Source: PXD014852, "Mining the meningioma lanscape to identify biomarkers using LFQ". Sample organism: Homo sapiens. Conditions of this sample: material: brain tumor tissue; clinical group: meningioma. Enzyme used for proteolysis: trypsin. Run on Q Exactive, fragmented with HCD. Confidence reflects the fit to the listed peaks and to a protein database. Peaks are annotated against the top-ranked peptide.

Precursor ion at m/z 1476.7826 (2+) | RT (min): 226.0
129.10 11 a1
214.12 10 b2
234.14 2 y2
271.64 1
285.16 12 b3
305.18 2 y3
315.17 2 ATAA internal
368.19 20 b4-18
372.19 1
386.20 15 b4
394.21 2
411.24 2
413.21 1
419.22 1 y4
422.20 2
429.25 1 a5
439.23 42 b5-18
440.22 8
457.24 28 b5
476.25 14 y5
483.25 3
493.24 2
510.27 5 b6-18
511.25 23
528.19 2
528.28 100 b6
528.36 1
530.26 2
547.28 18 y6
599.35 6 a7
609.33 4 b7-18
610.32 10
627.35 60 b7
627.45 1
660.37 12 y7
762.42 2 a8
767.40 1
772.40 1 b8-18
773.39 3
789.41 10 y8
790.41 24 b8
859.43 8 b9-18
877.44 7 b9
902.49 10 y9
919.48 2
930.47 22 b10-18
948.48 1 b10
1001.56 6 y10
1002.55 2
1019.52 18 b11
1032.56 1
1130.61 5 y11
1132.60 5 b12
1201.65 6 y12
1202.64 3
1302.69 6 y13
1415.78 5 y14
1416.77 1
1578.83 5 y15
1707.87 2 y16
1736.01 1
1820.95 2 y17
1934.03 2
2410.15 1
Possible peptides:
* [+57.0215]-VGATAAVYSAAILEYLTAEVLELAGNASK - favoured, 75%
Measured neutral mass: 2951.551 Da